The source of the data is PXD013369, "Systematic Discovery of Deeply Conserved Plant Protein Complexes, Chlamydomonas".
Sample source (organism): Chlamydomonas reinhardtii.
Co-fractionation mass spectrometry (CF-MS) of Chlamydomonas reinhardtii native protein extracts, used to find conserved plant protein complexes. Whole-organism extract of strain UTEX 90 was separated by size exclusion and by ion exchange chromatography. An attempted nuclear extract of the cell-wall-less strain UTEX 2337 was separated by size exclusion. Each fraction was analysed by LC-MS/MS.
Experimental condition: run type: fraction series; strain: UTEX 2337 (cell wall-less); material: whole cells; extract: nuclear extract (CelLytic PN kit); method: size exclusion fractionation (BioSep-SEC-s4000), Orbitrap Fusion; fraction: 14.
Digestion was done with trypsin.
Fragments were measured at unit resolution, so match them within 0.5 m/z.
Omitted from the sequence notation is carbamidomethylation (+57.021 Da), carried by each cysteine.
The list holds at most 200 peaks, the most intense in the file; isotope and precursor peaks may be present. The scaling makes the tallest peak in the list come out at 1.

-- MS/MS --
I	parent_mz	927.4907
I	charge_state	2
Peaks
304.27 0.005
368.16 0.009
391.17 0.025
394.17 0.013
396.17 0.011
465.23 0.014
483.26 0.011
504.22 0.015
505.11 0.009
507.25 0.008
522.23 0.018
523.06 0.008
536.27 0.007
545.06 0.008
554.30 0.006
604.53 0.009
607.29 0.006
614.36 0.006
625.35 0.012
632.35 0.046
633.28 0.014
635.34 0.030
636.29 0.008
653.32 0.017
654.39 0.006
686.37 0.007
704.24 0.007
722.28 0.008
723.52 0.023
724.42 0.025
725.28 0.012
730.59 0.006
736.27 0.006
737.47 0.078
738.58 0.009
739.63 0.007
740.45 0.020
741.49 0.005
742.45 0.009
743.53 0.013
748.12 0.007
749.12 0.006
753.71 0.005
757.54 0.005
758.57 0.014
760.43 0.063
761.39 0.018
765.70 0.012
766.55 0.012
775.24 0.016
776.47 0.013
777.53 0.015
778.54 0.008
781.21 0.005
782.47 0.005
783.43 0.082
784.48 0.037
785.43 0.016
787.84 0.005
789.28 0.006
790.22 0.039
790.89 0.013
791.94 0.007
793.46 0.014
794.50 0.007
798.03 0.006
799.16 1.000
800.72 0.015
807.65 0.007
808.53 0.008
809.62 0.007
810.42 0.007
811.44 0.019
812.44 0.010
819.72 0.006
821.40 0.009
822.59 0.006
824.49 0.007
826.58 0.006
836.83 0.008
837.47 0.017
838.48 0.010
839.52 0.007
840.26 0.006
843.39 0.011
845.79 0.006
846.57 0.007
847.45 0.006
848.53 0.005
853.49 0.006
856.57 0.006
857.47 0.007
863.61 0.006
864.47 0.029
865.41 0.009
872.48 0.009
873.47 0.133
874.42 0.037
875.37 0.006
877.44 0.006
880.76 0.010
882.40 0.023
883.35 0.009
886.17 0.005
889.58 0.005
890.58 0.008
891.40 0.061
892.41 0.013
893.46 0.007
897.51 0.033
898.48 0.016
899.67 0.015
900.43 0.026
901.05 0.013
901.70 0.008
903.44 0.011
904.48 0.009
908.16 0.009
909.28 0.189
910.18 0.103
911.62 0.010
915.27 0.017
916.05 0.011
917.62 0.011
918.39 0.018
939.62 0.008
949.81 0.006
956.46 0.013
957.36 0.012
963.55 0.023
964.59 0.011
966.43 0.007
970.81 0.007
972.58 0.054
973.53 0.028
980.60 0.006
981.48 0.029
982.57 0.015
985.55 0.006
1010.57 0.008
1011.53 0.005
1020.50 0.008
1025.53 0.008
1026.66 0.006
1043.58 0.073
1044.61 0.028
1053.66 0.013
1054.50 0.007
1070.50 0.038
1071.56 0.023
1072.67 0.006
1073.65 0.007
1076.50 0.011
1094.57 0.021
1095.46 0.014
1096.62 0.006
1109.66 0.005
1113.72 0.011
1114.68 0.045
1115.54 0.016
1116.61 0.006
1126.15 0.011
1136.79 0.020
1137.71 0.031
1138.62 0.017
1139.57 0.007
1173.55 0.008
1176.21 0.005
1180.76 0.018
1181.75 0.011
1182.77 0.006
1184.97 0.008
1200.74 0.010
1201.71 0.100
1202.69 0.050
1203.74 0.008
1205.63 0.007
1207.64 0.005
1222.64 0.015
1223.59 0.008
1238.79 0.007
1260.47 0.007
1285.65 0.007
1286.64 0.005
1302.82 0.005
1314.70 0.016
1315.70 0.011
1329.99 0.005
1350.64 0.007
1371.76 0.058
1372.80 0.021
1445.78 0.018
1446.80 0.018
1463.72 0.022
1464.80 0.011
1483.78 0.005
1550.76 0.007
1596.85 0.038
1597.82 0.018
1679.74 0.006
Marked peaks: y3 391.17; y5 632.35; y6 760.43; y7 873.47; y8 972.58; y9 1043.58; y10 1114.68; y11 1201.71; y13 1371.76; y16 1596.85; y16(2+) 799.16; b10 882.40; b11 981.48; b12 1094.57; b15 1463.72; b7-H2O 635.34; b10-H2O 864.47; b11-H2O 963.55; a9 783.43; y5+i 633.28; y6+i 761.39; y7+i 874.42; b10+i 883.35; b11-H2O+i 964.59; y8+i 973.53; b11+i 982.57; y9+i 1044.61; b12+i 1095.46; y10+i 1115.54; y11+i 1202.69; y13+i 1372.80; b15+i 1464.80; y16+i 1597.82
Candidate peptides:
1) EQPGAGLSAAVLQQLSER, 99%
Chemical formula: C78H132N24O28
Error: +1.4 ppm
Share of listed intensity explained: 51%
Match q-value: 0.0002
Protein's organism: Chlamydomonas reinhardtii
Measured neutral mass: 1852.967 Da
Order not shown by the fragments: E1-Q2, P3-A5, G6-L7, Q14-L15, S16-R18